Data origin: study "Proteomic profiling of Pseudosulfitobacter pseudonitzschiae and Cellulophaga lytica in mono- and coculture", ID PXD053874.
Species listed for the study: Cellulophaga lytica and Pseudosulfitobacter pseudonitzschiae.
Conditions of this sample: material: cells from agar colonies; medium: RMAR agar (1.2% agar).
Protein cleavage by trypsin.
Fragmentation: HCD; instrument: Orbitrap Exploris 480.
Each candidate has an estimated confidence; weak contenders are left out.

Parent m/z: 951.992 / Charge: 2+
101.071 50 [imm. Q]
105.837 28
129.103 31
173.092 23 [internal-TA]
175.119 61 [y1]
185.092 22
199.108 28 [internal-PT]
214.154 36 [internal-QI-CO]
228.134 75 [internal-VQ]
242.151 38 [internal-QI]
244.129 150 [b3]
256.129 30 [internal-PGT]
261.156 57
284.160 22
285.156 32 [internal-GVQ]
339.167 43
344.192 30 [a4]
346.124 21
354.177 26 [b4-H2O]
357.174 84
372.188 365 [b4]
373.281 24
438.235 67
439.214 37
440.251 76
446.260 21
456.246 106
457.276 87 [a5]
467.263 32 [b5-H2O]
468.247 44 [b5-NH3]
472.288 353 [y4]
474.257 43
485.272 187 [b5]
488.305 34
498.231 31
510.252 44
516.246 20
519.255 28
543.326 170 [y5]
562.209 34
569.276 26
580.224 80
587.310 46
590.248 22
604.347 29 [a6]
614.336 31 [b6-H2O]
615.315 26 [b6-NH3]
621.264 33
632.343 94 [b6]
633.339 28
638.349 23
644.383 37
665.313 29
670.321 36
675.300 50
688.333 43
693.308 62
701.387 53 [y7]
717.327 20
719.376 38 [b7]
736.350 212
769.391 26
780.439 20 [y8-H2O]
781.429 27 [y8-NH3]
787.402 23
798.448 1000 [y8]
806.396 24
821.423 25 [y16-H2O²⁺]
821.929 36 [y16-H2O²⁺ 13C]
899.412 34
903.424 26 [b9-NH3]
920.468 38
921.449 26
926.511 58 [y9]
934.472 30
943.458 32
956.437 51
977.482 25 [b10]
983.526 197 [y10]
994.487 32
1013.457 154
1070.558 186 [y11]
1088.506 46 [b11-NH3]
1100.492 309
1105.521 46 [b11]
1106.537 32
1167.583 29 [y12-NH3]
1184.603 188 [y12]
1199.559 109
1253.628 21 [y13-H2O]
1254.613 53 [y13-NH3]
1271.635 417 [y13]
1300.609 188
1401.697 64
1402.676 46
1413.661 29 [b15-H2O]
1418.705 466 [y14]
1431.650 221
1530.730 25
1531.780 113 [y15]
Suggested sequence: SGVQIFSNSGQPGTAPTVR
ID confidence: 0.99
Close rivals: none
Modifications: none | Monoisotopic mass: 1901.9595 Da | Bonds covered: 13 of 18 | Source protein: TonB-dependent receptor plug (Celly_0665, F0RB98) | Location: 147-165 | Precursor neutral mass: 1901.969 Da | Peptide ends: one end was not made by the enzyme | Stretches of unproven order: S1-V3, G13-T14, P16-V18